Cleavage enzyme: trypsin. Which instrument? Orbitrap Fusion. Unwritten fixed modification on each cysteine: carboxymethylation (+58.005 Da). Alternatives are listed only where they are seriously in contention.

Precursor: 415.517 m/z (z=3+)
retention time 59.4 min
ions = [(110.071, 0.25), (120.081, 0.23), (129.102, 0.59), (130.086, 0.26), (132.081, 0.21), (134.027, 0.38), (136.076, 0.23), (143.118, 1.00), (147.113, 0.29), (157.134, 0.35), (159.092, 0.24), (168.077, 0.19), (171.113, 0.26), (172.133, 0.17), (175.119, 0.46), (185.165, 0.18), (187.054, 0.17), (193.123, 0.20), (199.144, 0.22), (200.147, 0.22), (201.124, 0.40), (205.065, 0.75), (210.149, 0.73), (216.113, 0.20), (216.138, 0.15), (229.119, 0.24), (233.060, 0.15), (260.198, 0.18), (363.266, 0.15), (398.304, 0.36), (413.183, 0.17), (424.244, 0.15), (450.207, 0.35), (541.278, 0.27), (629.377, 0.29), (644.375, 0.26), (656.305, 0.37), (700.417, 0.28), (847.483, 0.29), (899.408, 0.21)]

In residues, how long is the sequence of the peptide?
10 amino acid residues.

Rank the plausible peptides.
#1 CALGWDHQEK (near certain, 99%)

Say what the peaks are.
110.071 imm H | 129.102 y1-H2O+ | 130.086 y1-NH3+ | 134.027 a1+ | 147.113 y1+ | 159.092 imm W | 205.065 a2+ | 233.060 b2+ | 413.183 y6-NH3++ | 450.207 y7++ | 541.278 y4+ | 656.305 y5+ | 899.408 y7+

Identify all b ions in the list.
b2.